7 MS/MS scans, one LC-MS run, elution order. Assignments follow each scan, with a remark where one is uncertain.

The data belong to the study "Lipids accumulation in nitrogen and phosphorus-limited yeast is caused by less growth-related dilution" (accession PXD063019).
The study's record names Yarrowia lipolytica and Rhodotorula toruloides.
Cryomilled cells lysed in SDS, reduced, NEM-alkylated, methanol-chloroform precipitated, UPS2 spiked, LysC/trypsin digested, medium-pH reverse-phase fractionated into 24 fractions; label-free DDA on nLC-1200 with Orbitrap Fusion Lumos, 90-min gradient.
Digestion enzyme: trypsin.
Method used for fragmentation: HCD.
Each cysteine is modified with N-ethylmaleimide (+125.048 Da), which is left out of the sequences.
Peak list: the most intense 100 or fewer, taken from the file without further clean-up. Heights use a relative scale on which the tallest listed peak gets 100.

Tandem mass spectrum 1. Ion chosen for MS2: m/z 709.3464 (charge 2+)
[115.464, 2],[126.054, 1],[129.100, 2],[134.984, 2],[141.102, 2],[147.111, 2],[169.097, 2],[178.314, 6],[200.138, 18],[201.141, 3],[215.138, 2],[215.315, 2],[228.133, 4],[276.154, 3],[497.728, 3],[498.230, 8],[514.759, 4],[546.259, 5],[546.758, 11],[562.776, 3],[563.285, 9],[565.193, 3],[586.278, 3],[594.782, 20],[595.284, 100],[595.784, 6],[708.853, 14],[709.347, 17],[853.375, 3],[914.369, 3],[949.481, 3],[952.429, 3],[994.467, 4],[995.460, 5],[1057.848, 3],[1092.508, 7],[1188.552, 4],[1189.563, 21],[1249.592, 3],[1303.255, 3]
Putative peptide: APSPLVDDSM(ox)LEK
Assignment confidence: 0.90
Next best: none
Elemental formula: C60H100N14O23S
Stretches of unproven order: A1-P2, S3-L5, V6-L11
Fragment assignments: y1-H2O = 129.100, a2 = 141.102, y1 = 147.111, b2 = 169.097, a3 = 228.133, y2 = 276.154, prec^2 = 709.347, y8 = 952.429, y11 = 1249.592

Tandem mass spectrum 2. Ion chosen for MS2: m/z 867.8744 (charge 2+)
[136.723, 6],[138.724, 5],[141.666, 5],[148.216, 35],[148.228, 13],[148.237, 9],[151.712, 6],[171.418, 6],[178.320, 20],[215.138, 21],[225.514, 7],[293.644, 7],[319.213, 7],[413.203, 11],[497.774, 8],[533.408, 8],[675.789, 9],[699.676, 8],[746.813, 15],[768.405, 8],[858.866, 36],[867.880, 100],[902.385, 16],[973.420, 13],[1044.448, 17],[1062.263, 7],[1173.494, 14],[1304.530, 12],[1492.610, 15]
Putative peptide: ELSTMEAAHEFCNK
Assignment confidence: 0.90
Next best: none
Elemental formula: C73H111N19O26S2
Stretches of unproven order: E1-L2, S3-T4, H9-K14
Fragment assignments: a2 = 215.138, b4-H2O = 413.203, y12^2 = 746.813, prec-H2O^2 = 858.866, y6 = 902.385, y7 = 973.420, y8 = 1044.448, y9 = 1173.494, y10 = 1304.530, y12 = 1492.610

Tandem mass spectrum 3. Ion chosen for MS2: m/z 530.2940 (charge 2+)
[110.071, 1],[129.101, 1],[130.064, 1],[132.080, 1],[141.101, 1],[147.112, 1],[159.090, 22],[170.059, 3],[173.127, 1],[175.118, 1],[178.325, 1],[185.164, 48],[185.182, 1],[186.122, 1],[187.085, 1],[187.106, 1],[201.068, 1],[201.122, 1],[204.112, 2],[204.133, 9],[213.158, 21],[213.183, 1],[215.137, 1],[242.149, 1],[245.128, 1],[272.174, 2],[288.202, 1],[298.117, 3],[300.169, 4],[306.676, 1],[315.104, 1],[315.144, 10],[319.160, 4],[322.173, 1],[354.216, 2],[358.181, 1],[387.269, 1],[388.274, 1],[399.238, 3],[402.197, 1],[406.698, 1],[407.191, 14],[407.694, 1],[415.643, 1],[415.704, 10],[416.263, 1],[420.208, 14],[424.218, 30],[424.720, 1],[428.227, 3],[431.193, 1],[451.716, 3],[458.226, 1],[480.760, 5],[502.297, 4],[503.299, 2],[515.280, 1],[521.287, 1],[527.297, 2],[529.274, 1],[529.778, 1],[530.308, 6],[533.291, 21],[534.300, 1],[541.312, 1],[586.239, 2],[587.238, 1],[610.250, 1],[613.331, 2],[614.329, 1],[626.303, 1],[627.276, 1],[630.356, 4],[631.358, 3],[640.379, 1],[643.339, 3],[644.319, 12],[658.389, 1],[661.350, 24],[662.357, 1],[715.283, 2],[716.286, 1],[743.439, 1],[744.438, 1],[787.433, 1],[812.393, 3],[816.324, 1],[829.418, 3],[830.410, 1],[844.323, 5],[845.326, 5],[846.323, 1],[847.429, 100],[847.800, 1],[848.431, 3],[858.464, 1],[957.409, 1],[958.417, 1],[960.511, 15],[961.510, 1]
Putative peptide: VLWQITDGK
Assignment confidence: 0.99
Next best: none
Elemental formula: C49H78N12O14
Stretches of unproven order: none
Fragment assignments: y1-H2O = 129.101, y1 = 147.112, immonium W = 159.090, a2 = 185.164, y2-H2O = 186.122, y2-NH3 = 187.106, y2 = 204.133, b2 = 213.158, int. IT = 215.137, int. QI = 242.149, int. LW-CO = 272.174, int. LW = 300.169, int. WQ = 315.144, y3 = 319.160, y6-H2O^2 = 322.173, b3 = 399.238, y4-H2O = 402.197, y7-NH3^2 = 415.704, y4 = 420.208, y7^2 = 424.218, y7^2 M+1 = 424.720, int. LWQ = 428.227, int. QITD = 458.226, y8^2 = 480.760, y5-H2O = 515.280, prec-H2O^2 = 521.287, b4 = 527.297, int. WQIT = 529.274, y5 = 533.291, y5 M+1 = 534.300, int. LWQI = 541.312, b5 = 640.379, y6-H2O = 643.339, y6-NH3 = 644.319, y6 = 661.350, y6 M+1 = 662.357, y7-H2O = 829.418, y7-NH3 = 830.410, y7 = 847.429, y7 M+1 = 848.431, y8 = 960.511, y8 M+1 = 961.510
Probably mixed in: RSNCEELQDVLR (3+, m/z 529.59): y1 = 175.118, y2 = 288.202, b3 = 358.181, y3 = 387.269, y4 = 502.297, b4 = 586.239, y5 = 630.356, b5 = 715.283, y6 = 743.439, b6 = 844.323, b7 = 957.409

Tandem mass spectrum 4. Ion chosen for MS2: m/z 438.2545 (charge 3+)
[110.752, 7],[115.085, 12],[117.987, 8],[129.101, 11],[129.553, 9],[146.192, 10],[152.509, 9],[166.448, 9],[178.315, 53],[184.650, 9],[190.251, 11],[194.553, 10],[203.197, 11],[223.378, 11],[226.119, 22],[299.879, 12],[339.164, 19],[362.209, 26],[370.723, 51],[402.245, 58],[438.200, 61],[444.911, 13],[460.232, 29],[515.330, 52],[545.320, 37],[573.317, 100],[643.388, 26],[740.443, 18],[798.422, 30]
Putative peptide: RAMTLPQLGLGR
Assignment confidence: 0.90
Next best: none
Elemental formula: C56H101N19O15S
Stretches of unproven order: R1-T4, G9-R12
Fragment assignments: int. PQ = 226.119, y7-NH3^2 = 362.209, y7^2 = 370.723, y4 = 402.245, b4 = 460.232, y5 = 515.330, a5 = 545.320, b5 = 573.317, y6 = 643.388, y7 = 740.443, b7 = 798.422

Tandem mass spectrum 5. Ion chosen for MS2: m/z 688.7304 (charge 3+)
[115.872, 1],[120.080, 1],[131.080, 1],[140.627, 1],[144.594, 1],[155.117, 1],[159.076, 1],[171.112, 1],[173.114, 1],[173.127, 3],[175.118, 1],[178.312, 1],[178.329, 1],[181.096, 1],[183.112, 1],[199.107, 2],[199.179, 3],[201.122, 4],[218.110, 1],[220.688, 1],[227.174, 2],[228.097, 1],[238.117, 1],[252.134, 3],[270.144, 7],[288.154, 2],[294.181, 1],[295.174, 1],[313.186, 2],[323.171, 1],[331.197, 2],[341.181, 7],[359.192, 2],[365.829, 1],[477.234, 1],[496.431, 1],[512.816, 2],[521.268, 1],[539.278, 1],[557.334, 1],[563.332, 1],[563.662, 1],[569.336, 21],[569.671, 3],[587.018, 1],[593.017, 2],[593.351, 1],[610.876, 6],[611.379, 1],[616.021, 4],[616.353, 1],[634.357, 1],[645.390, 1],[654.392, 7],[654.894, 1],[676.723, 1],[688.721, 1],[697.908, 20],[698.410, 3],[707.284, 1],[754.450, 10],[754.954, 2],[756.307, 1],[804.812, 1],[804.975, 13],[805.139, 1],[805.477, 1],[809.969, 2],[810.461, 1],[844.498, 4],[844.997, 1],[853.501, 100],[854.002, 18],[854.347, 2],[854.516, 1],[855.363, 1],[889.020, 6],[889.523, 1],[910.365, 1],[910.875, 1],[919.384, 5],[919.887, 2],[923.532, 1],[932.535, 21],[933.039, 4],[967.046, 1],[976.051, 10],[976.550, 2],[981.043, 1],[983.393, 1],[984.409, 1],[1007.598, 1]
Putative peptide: LSSAPTISSPVPSRPILSVR
Assignment confidence: 0.99
Next best: none
Elemental formula: C91H158N26O28
Stretches of unproven order: P10-V11, P12-V19
Fragment assignments: int. SA-CO = 131.080, int. SA = 159.076, int. PT-CO = 171.112, a2 = 173.127, y1 = 175.118, int. PT-H2O = 181.096, b2-H2O = 183.112, int. PT = 199.107, int. IL-CO = 199.179, b2 = 201.122, int. IL = 227.174, b3-H2O = 270.144, b3 = 288.154, int. PVP = 294.181, a4 = 331.197, b4-H2O = 341.181, b4 = 359.192, y9^2 = 512.816, b6-H2O = 539.278, y17^3 = 593.017, y17^3 M+1 = 593.351, y11^2 = 610.876, y11^2 M+1 = 611.379, y12-H2O^2 = 645.390, y12^2 = 654.392, y12^2 M+1 = 654.894, y13^2 = 697.908, y13^2 M+1 = 698.410, y14^2 = 754.450, y14^2 M+1 = 754.954, y15^2 = 804.975, y15^2 M+1 = 805.477, y16-H2O^2 = 844.498, y16-H2O^2 M+1 = 844.997, y16^2 = 853.501, y16^2 M+1 = 854.002, y17^2 = 889.020, y17^2 M+1 = 889.523, y18-H2O^2 = 923.532, y18^2 = 932.535, y18^2 M+1 = 933.039, y19-H2O^2 = 967.046, y19^2 = 976.051, y19^2 M+1 = 976.550, y9-NH3 = 1007.598

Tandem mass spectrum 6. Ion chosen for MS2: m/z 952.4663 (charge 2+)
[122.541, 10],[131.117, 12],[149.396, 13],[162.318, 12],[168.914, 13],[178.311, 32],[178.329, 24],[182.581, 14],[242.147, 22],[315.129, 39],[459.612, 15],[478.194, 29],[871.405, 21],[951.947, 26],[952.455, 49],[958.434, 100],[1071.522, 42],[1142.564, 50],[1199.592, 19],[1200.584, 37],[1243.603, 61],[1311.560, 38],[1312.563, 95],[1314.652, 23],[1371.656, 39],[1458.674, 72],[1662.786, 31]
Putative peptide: LQGFSGATAISSNQYFGR
Assignment confidence: 0.99
Next best: none
Elemental formula: C84H126N24O27
Stretches of unproven order: L1-Q2, G3-F4, S12-R18
Fragment assignments: b2 = 242.147, y7 = 871.405, y8 = 958.434, y9 = 1071.522, y10 = 1142.564, y11 = 1243.603, y12 = 1314.652, y13 = 1371.656, y14 = 1458.674, y16 = 1662.786

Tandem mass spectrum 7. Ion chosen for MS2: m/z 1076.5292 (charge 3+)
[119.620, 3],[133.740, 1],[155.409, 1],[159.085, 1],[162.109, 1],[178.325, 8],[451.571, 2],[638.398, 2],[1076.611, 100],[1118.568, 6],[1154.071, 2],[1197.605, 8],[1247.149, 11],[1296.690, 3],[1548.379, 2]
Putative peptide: YGATDQVVSASTSEASLDTALQGHAEPVAVPR
Assignment confidence: 0.60
Next best: none
Fragment assignments: y6 = 638.398, y22^2 = 1118.568, y23^2 = 1154.071, y24^2 = 1197.605, y25^2 = 1247.149, y26^2 = 1296.690